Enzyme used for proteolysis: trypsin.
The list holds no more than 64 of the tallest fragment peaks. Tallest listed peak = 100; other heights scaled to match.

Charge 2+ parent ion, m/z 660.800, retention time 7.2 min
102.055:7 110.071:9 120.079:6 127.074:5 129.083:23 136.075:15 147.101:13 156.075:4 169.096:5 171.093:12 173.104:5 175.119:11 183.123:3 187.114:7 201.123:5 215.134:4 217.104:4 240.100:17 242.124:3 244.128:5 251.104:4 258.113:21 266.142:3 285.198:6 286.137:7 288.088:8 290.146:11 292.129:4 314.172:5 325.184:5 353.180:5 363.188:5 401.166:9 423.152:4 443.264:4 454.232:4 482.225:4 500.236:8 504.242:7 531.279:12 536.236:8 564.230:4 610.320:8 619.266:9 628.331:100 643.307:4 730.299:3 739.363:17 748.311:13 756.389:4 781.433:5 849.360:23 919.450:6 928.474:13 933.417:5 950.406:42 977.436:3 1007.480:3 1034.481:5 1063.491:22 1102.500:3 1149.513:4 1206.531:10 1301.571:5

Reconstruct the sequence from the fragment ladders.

The precursor at m/z 660.800, charge 2+, has a neutral mass of 1319.585 Da.

y ladder, read from the C-terminal end, beginning with water plus a proton (19.018):
y1 175.119: +156.101 = R
y2 290.146: +115.027 = D
y4 504.242: +214.096 = a gap consistent with D + V
y5 619.266: +115.024 = D
y6 748.311: +129.045 = E
y7 849.360: +101.049 = T
y8 950.406: +101.046 = T
y9 1063.491: +113.085 = L/I
Final y -> MH+: 257.10 = a gap consistent with A + W, or E + Q

Putting the steps together: {257.10}LTTED{214.096}DR. This is not a full sequence. I and L are not distinguished.

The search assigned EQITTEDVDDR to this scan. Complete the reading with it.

The gap of 257.10 is EQ, calculated 257.101.
The gap of 214.096 is VD, calculated 214.095.
The peptide's calculated mass is 1319.584 Da.

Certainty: 99%
Assignments:
ion	m/z
a1	102.06
y1	175.12
b2-H2O	240.10
y2	290.15
b3-H2O	353.18
b4-H2O	454.23
y4	504.24
y5	619.27
y6-H2O	730.30
y6	748.31
y7	849.36
y8	950.41
y9	1063.49